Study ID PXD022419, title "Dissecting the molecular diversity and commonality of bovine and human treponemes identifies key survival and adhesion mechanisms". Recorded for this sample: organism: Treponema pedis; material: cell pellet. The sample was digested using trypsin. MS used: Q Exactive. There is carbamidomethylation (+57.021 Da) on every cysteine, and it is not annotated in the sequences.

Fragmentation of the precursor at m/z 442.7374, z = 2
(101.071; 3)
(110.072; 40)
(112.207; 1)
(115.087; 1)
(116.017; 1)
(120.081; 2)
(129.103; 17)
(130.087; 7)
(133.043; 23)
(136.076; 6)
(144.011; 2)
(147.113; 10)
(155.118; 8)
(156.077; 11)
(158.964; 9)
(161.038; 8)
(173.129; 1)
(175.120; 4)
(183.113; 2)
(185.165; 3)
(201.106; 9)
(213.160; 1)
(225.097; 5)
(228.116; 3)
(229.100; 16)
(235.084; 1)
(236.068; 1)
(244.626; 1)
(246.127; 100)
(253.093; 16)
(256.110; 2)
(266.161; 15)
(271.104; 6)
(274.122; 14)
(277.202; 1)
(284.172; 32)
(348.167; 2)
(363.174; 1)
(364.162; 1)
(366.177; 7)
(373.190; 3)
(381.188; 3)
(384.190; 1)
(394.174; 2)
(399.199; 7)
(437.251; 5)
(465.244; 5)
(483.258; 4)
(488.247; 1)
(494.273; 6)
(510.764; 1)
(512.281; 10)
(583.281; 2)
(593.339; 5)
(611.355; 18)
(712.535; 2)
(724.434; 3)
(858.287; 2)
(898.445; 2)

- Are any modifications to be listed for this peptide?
  No, none to report.

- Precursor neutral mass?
  The neutral mass is 883.460 Da, from (m/z − 1.00728) × 2.

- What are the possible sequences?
  CLVLDHK
Match probability: 0.99

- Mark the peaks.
  110.072: immonium H
129.103: y1-H2O
130.087: y1-NH3
133.043: a1
147.113: y1
185.165: int LV-CO
213.160: int LV
225.097: int DH-CO
246.127: a2
253.093: int DH
256.110: b2-H2O
266.161: y2-H2O
274.122: b2
284.172: y2
366.177: int LDH
373.190: b3
381.188: y3-H2O
399.199: y3
465.244: int VLDH
494.273: y4-H2O
512.281: y4
593.339: y5-H2O
611.355: y5
724.434: y6